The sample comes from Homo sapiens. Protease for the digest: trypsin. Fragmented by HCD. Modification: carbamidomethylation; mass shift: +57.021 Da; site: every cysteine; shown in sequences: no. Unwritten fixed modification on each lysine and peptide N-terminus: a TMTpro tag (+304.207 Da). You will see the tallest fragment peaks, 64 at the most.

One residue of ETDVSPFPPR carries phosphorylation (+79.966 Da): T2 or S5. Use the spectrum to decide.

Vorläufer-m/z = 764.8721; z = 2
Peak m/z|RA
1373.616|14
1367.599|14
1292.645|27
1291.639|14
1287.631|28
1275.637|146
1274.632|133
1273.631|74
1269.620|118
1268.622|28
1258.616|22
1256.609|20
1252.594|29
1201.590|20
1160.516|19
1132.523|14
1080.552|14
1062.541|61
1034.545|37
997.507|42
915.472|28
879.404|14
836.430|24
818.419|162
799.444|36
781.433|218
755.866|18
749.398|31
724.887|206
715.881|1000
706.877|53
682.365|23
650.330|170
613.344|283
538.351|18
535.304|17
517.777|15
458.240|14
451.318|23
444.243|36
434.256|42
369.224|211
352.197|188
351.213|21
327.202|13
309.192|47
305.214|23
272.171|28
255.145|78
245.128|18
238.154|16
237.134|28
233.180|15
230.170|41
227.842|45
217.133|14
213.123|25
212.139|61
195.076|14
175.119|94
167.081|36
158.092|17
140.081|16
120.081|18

Supporting ion data: b2 at 535.304, b3 at 650.330 and b4 at 749.398. Fit: S5, not T2. The modification sits at S5, so the peptide is ETDVS(ph)PFPPR.

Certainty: 0.99
Matched peaks:
- imm. F, 120.081
- y1-NH3, 158.092
- y1, 175.119
- internal-PF-CO, 217.133
- internal-PF, 245.128
- y2-NH3, 255.145
- y2, 272.171
- whole tag, 305.214
- y3-H2O, 351.213
- y3-NH3, 352.197
- y3, 369.224
- b1, 434.256
- b2, 535.304
- y5, 613.344
- b3, 650.330
- y6-H3PO4, 682.365
- parent-H3PO4^2+, 715.881
- b4, 749.398
- parent-H2O^2+, 755.866
- y7-H3PO4, 781.433
- b5-H3PO4, 818.419
- y7, 879.404
- b6-H3PO4, 915.472
- y9-H3PO4, 997.507
- b7-H3PO4, 1062.541
- a7, 1132.523
- b7, 1160.516